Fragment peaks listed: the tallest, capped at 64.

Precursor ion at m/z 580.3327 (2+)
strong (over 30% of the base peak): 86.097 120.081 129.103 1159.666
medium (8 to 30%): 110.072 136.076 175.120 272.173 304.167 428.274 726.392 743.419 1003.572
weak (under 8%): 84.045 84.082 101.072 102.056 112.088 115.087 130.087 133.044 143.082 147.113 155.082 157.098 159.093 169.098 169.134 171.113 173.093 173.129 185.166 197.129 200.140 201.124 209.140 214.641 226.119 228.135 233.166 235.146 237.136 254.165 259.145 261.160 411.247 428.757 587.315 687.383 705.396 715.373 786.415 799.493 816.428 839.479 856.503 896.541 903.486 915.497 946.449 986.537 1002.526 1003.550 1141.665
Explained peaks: {"86.097": "imm. L/I", "112.088": "imm. R-NH3", "120.081": "imm. F", "129.103": "a2", "157.098": "b2", "173.129": "internal LS-CO", "175.120": "y1", "201.124": "internal LS", "233.166": "internal FL-CO", "261.160": "internal FL", "272.173": "y2", "304.167": "b3", "411.247": "y3-NH3", "428.274": "y3", "428.757": "y7^2", "726.392": "y6-NH3", "743.419": "y6", "839.479": "y7-NH3", "856.503": "y7", "986.537": "y8-NH3", "1003.572": "y8", "1159.666": "parent"}
Likeliest peptide: GVFLSIDRPR
Chance of being right: 99%
Chemical formula: C52H86N16O14; Precursor mass error: -0.1 ppm; Intensity explained: 65%; Cleavages seen: 6 of 9; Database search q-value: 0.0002; Protein: NAD-dependent malic enzyme 2 (maeA, A0ABY3Z7E7); Position in protein: 114-123; Residues whose order the peaks leave open: G1-V2, S5-D7

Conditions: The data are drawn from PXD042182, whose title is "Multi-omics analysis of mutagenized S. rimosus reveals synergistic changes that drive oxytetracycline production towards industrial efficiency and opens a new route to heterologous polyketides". The sample material stems from Streptomyces rimosus subsp. rimosus. Experimental condition: material: cells. Protease: trypsin. Instrument: Q Exactive HF. Where isotope peaks gave a fragment's charge, it was converted to its singly charged m/z.